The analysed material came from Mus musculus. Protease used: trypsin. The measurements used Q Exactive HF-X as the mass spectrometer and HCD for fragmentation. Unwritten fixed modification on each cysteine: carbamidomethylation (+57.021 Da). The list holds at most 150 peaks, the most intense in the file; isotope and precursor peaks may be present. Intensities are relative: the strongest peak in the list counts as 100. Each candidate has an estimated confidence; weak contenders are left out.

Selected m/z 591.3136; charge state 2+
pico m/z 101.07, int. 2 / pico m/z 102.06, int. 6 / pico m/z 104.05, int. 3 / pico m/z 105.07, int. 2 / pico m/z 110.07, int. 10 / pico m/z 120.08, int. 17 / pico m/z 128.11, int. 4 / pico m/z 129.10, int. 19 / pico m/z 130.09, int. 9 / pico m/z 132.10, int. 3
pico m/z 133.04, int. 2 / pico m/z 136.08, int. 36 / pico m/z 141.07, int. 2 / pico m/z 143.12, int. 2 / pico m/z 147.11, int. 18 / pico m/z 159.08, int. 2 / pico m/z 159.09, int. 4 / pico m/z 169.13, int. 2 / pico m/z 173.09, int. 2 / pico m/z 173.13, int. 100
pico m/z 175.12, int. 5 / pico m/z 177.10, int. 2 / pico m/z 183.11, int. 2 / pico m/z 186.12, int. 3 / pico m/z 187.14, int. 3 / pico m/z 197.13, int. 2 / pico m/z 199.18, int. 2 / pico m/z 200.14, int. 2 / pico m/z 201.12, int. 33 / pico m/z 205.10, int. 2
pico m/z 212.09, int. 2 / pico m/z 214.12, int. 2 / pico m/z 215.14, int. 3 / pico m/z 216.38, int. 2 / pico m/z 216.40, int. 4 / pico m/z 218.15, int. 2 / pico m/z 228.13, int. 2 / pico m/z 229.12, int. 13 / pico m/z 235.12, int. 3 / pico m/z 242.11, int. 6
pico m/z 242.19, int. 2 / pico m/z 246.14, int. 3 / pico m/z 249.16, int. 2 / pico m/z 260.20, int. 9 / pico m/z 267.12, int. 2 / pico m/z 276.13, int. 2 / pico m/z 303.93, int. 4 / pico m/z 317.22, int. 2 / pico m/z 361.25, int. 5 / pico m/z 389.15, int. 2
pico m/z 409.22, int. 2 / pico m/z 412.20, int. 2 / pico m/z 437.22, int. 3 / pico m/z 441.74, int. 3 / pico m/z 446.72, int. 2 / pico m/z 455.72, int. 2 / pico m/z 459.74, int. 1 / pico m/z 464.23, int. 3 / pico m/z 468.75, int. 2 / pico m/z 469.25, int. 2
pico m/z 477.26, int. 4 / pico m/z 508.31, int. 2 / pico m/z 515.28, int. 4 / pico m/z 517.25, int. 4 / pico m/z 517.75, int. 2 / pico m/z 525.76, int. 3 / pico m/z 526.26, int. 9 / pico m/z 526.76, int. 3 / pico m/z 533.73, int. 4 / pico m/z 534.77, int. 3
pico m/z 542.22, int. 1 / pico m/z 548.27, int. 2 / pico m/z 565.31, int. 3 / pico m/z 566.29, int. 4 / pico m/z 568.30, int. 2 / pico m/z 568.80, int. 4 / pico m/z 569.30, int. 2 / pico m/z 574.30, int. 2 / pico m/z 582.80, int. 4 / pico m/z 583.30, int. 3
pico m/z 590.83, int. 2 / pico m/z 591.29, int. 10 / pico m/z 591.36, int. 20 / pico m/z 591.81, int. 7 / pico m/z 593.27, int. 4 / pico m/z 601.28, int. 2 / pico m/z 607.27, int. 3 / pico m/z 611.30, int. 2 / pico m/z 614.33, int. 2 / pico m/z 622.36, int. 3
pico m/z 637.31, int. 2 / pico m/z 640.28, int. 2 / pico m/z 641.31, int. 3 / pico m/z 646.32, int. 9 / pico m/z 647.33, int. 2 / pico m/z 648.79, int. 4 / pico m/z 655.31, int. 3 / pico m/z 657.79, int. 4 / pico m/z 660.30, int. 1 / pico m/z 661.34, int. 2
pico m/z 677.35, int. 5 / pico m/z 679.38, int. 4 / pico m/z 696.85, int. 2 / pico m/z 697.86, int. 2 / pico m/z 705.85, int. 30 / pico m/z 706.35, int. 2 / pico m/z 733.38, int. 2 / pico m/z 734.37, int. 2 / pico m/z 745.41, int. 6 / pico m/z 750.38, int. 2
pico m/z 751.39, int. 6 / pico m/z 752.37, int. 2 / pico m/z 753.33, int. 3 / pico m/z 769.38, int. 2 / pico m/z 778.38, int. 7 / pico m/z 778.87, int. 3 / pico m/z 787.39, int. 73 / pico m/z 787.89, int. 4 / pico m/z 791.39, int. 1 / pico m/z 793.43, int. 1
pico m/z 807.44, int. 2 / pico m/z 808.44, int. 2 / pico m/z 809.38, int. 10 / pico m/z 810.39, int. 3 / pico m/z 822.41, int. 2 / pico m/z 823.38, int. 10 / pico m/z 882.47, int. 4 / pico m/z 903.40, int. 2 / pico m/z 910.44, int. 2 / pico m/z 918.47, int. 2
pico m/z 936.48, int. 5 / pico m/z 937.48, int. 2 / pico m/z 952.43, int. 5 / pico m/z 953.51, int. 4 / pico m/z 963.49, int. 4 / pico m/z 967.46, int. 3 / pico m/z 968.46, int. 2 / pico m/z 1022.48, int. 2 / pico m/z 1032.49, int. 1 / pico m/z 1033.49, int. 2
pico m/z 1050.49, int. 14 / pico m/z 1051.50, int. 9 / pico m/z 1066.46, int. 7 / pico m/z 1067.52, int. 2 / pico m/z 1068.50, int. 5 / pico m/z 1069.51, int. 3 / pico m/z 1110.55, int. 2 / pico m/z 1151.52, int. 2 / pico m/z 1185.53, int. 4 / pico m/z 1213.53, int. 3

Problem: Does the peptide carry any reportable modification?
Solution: Negative.

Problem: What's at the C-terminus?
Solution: Leucine or isoleucine (L/I)

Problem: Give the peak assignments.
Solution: 132.10 -> y1+, 246.14 -> y2+, 745.41 -> y6+, 882.47 -> y7+, 441.74 -> y7++, 953.51 -> y8+, 477.26 -> y8++, 229.12 -> b2+, 437.22 -> b4+, 565.31 -> b5+, 807.44 -> b7+, 936.48 -> b8+, 468.75 -> b8++, 525.76 -> b9++, 228.13 -> y2-H2O+, 918.47 -> b8-H2O+, 459.74 -> b8-H2O++, 1033.49 -> b9-NH3+, 517.25 -> b9-NH3++, 201.12 -> a2+, 409.22 -> a4+, 582.80 -> prec-NH3++, 102.06 -> immonium E, 110.07 -> immonium H, 469.25 -> b8++ M+1, 517.75 -> b9-NH3++ M+1, 583.30 -> prec-NH3++ M+1, 808.44 -> b7+ M+1, 937.48 -> b8+ M+1

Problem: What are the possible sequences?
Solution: DLAHKLEENL
Assignment confidence: confident, 99%
Probably mixed in: SIYGSRFPDENFTLK [z=3] - 147.11 -> y1+, 260.20 -> y2+, 361.25 -> y3+, 622.36 -> y5+, 963.49 -> y8+, 1110.55 -> y9+